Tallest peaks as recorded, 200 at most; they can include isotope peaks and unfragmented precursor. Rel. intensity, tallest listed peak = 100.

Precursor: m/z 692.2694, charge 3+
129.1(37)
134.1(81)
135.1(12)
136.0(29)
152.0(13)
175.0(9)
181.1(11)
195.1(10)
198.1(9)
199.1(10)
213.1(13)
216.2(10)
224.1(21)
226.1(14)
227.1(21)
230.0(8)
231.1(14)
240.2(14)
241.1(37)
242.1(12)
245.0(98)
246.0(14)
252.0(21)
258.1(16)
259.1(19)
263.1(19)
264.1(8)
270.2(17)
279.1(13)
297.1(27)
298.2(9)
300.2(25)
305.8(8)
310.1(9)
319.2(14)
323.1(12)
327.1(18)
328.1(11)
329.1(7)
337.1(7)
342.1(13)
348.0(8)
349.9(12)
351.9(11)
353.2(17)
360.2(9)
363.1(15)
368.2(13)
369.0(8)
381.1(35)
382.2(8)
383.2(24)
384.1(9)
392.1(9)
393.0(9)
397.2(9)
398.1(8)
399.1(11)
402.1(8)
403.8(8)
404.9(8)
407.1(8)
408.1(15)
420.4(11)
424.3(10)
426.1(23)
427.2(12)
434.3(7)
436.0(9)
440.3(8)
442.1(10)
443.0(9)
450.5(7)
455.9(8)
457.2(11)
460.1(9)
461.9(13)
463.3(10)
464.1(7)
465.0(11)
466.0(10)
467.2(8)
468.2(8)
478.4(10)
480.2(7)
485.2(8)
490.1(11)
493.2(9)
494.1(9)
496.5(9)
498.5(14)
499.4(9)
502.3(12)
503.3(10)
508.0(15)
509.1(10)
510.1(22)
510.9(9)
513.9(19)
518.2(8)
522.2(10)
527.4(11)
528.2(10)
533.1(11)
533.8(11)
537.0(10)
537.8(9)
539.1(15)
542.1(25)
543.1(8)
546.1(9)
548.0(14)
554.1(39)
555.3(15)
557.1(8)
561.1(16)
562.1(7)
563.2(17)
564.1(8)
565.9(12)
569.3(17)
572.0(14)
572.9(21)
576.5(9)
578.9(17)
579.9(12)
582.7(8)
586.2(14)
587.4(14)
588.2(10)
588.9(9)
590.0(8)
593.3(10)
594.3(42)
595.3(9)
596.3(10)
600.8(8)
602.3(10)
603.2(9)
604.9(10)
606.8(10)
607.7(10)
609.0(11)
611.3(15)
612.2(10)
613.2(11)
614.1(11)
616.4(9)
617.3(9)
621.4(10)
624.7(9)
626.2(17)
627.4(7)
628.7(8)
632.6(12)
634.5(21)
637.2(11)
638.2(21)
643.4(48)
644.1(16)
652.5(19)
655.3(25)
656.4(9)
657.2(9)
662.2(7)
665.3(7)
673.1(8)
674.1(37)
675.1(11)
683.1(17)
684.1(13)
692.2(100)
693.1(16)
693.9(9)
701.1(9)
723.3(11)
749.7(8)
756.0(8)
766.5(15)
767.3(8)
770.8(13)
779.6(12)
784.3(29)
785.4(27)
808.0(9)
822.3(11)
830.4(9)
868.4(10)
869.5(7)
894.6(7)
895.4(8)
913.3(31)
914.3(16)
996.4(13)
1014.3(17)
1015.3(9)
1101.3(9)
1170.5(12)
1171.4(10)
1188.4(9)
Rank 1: KPAQETEETS(+79.97)SQESAEED 90%
Mass error: -1.7 ppm
Matched intensity: 16%
Backbone bonds with an ion: 9 of 17
Neutral mass: 2073.786 Da
Annotation:
y(1) 134.1
a(2) 198.1
b(2) 226.1
y(2)-H2O 245.0
y(2) 263.1
b(3)-H2O 279.1
b(3) 297.1
y(3) 392.1
b(4)-H2O 407.1
b(5) 554.1
b(5) isotope 555.3
b(6) 655.3
b(6) isotope 656.4
b(7) 784.3
b(8)-H2O 895.4
b(8) 913.3
b(8) isotope 914.3

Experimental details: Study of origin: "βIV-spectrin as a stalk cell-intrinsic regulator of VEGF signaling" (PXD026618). Sample source (organism): Mus musculus. Conditions of this sample: material: endothelial cells; extract: phosphopeptide enrichment, TiO2. For these measurements the instrument was Orbitrap Fusion Lumos. Fragment masses are of low resolution, good to about 0.5 m/z.